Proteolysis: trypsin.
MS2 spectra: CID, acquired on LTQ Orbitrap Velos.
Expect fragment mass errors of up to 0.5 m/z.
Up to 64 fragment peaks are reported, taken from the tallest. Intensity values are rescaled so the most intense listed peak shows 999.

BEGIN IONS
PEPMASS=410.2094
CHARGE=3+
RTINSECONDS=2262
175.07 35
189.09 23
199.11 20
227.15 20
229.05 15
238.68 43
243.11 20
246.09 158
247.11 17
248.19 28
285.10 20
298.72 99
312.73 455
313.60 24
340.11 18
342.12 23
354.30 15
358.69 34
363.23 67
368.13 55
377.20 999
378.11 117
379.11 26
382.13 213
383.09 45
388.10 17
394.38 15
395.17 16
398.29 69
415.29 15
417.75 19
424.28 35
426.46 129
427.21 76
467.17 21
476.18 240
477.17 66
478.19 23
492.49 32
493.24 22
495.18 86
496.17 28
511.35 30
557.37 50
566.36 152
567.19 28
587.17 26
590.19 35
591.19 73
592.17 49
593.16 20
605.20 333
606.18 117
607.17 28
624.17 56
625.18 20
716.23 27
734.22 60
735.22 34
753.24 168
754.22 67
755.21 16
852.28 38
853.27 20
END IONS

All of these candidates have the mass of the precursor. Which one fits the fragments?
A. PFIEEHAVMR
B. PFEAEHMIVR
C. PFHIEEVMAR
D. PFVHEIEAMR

Select C (PFHIEEVMAR).

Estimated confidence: high
Peak annotations:
175.07,y1+
246.09,y2+
476.18,y4+
605.20,y5+
734.22,y6+
424.28,y7++
566.36,y9++
382.13,b3+
495.18,b4+
624.17,b5+
312.73,b5++
753.24,b6+
852.28,b7+
426.46,b7++
377.20,y3+ or b6++
383.09,b3+ isotope
496.17,b4+ isotope
606.18,y5+ isotope
625.18,b5+ isotope
754.22,b6+ isotope
853.27,b7+ isotope